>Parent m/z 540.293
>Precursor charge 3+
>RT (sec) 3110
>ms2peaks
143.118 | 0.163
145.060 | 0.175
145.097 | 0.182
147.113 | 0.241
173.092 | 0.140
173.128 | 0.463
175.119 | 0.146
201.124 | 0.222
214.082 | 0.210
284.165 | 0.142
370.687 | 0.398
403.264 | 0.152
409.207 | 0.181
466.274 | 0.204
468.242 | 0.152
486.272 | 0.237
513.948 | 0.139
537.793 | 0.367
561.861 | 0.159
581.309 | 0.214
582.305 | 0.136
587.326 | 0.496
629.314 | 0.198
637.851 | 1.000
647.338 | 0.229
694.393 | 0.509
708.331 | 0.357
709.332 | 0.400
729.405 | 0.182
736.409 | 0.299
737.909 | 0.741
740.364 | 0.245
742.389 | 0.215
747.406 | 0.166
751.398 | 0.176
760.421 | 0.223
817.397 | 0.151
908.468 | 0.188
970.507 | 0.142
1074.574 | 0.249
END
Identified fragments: 145.060 b1; 147.113 y1; 173.128 internal SL-CO; 201.124 internal SL; 214.082 b2-H2O; 403.264 y3; 537.793 y9++; 587.326 y10++; 637.851 y11++; 647.338 y5; 694.393 y12++; 737.909 y13++; 760.421 y6; 1074.574 y9
Candidates, best first:
1. (+43.01)-TSLTVADKIEDQKK, firm, 99%
Matched intensity: 50%
Backbone bonds with an ion: 9 of 13
Measured neutral mass: 1617.857 Da
Order taken from the database: A6-K8, E10-D11, Q12-K13

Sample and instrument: The biological source of the sample is Homo sapiens. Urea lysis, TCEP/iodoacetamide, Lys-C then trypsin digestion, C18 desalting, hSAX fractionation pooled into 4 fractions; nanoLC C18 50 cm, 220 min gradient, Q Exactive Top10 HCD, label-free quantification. Proteins were proteolysed with trypsin. Fragmentation | HCD.